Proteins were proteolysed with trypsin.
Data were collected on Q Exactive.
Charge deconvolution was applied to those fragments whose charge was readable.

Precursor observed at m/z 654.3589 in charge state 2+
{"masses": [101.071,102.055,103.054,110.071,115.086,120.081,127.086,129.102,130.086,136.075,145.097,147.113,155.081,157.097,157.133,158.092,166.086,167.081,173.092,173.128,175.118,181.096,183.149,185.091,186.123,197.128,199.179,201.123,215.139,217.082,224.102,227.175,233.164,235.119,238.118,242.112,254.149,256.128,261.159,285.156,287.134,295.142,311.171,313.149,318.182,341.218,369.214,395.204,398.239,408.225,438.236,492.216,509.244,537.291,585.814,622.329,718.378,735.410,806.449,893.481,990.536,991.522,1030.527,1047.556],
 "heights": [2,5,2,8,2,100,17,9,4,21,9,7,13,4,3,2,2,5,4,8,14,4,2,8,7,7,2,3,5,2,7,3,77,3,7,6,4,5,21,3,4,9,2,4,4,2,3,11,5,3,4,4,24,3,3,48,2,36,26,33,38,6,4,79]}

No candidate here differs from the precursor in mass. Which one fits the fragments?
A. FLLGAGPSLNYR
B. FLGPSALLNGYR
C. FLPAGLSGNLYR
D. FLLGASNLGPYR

(B)
b and y ions matched: 3 for A, 11 for B, 4 for C and 3 for D.

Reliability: confident, 99%
Annotation: imm(F) at 120.08, y10+ at 1047.56, a2+ at 233.16, y5+ at 622.33, y9+ at 990.54, y6+ at 735.41, y8+ at 893.48, y7+ at 806.45, y4+ at 509.24, imm(Y) at 136.08, b2+ at 261.16, int GP-CO at 127.09, y1+ at 175.12, int GP at 155.08, y3+ at 395.20, int PS at 185.09, int GPS-H2O at 224.10, int PSA-H2O at 238.12, int GPS at 242.11, int PS-H2O at 167.08, int LLNG at 398.24, int PSA at 256.13, b3+ at 318.18, y10-NH3+ at 1030.53, int GPSA at 313.15, y4-NH3+ at 492.22, int PS-CO at 157.10, y8-H2O++ at 438.24, int PSAL at 369.21, int LL at 227.18, int LNG at 285.16, int LL-CO at 199.18, int LLN at 341.22, y1-NH3+ at 158.09